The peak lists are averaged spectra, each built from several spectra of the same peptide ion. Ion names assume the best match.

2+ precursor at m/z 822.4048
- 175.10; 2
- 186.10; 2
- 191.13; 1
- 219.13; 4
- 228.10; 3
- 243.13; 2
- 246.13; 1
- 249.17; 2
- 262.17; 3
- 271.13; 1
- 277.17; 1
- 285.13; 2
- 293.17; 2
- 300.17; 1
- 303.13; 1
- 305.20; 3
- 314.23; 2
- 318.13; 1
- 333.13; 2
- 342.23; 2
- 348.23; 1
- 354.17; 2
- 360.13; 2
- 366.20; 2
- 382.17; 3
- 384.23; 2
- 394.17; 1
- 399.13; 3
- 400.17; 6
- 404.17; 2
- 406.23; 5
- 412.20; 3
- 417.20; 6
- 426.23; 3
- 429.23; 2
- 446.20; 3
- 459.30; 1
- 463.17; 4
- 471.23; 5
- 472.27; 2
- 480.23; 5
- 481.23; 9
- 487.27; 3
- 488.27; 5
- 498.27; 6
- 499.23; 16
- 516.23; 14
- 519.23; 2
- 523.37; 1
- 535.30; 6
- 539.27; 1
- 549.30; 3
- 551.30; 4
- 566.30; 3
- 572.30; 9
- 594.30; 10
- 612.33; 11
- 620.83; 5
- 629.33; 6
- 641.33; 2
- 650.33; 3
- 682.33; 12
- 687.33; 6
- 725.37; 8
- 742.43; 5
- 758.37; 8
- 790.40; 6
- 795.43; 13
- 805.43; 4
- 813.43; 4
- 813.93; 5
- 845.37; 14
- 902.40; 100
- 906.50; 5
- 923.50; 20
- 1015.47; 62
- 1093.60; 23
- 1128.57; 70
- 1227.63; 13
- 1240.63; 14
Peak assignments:
ion	m/z
y2+ +SR	262.17
y4+ +FY	572.30
y5+ +D	687.33
y6+ +A	758.37
y7+ +S	845.37
y8+ +G	902.40
y9+ +L	1015.47
y10+ +L	1128.57
y11+ +V	1227.63
b5+	417.20
b6+ +V	516.23
b7+ +L	629.33
b8+ +L	742.43
b3-H2O+	228.10
b5-H2O+	399.13
b5-NH3+	400.17
b6-H2O+	498.27
b6-NH3+	499.23
b7-NH3+	612.33
b8-NH3+	725.37
a6+	488.27
precursor-H2O++	813.43
Peptide: SSAGNVLLGSADFYSR
Posterior probability: 99%
Runners-up: -
Modified residues: none
Molecular formula: C71H110N20O25
Cleavages seen: 9 of 15
From protein: GTPase IMAP family member GIMD1 (Gimd1, B0BMZ3)
Location: 21-36
Stretches of unproven order: S1-N5, F13-Y14, S15-R16

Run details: organism=Rattus norvegicus. For these spectra the fragmentation method was CID. Fragment m/z values are accurate only to about 0.5.